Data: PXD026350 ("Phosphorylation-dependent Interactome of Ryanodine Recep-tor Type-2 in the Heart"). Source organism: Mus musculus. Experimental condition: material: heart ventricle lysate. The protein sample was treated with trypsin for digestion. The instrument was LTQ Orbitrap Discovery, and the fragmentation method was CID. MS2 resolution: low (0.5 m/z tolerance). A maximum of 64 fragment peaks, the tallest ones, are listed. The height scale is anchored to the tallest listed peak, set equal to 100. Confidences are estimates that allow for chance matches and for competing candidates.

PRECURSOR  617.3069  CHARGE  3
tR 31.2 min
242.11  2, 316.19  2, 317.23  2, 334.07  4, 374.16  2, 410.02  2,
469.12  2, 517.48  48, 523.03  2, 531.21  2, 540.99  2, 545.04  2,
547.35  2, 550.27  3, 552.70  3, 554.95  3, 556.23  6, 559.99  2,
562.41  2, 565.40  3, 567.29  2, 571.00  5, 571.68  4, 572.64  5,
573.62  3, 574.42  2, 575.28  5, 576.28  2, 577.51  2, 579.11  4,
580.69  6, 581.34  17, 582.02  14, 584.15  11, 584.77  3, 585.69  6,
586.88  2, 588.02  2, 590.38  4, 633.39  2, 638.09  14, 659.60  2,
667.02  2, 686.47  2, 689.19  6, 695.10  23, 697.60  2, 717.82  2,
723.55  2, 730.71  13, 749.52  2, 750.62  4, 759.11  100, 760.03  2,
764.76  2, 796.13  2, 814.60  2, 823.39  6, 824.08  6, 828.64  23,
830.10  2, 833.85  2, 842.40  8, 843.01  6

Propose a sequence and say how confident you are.
#1 (cam)-M(ox)EGANIQPNRVTYQR [fairly confident]

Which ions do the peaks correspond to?
334.07 b2
517.48 y8^2
567.29 y4
581.34 y9^2
584.15 b10-H2O^2 or b10-NH3^2
638.09 y10^2
689.19 b6
695.10 y11^2
730.71 y12^2
759.11 y13^2

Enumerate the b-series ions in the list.
b2 and b6.

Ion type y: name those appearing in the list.
y4, y8, y9, y10, y11, y12 and y13.

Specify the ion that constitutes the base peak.
m/z 759.11 is due to y13^2, that is, the last 13 residues (GANIQPNRVTYQR), charge 2+.